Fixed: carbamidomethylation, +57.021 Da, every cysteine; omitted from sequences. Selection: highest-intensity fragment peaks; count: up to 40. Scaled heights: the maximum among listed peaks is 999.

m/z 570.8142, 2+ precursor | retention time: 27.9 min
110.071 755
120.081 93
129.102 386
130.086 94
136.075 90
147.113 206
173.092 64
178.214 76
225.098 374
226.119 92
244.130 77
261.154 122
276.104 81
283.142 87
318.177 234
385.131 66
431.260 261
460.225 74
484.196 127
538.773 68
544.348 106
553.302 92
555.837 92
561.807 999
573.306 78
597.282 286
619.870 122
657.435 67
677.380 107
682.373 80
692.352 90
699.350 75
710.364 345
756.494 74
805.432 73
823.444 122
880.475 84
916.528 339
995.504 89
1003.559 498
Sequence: HSCVLILGNK
Certainty: confident, 99%
Not ruled out: none found
Mods: only the fixed ones; Monoisotopic mass: 1139.6121 Da; Measured neutral mass: 1139.614 Da; Order taken from the database: none
Explained peaks: 110.071 = H immonium; 129.102 = y1-H2O; 130.086 = y1-NH3; 147.113 = y1; 225.098 = b2; 244.130 = y2-NH3; 261.154 = y2; 318.177 = y3; 385.131 = b3; 431.260 = y4; 460.225 = SCVL internal; 484.196 = b4; 544.348 = y5; 561.807 = precursor-H2O(2+); 597.282 = b5; 657.435 = y6; 682.373 = a6; 692.352 = b6-H2O; 710.364 = b6; 756.494 = y7; 805.432 = b7-H2O; 823.444 = b7; 880.475 = b8; 916.528 = y8; 1003.559 = y9

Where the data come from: Sample details: run type: standard; material: synthetic tryptic peptide pool. Instrument and fragmentation method: Orbitrap Fusion ETD, HCD. Sample: chemically synthesised peptides.